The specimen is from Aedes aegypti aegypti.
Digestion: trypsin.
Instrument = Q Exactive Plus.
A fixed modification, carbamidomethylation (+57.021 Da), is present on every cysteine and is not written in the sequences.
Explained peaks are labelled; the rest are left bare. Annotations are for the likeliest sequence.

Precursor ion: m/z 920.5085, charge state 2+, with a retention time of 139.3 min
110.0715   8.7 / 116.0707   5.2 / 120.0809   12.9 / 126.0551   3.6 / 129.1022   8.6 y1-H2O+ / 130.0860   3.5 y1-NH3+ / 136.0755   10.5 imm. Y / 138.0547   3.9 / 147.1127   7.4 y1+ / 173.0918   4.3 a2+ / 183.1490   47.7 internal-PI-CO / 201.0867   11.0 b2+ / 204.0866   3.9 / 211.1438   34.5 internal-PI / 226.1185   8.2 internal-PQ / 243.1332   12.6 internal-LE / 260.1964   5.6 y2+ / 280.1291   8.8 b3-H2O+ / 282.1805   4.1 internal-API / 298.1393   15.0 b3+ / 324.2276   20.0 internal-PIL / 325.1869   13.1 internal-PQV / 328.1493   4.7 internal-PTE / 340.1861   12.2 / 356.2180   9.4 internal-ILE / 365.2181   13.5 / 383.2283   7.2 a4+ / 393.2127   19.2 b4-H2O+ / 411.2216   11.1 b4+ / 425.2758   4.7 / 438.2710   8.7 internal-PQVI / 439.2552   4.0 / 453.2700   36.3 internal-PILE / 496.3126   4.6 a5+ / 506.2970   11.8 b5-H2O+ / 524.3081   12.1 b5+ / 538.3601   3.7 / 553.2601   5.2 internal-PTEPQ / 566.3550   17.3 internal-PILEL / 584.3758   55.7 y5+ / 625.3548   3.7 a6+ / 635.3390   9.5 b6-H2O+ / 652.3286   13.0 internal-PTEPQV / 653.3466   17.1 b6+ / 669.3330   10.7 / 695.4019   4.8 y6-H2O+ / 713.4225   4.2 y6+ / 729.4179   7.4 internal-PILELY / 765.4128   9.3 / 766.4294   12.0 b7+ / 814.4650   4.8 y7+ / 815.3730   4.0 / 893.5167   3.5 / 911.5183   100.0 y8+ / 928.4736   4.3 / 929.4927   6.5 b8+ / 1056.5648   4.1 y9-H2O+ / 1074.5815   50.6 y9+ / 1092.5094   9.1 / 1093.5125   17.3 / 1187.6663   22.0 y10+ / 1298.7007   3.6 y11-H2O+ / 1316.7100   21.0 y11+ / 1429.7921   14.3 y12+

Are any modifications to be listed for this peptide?
No, there is none to report.

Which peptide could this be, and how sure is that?
EAPILELYPTEPQVIK
Estimated probability: 99%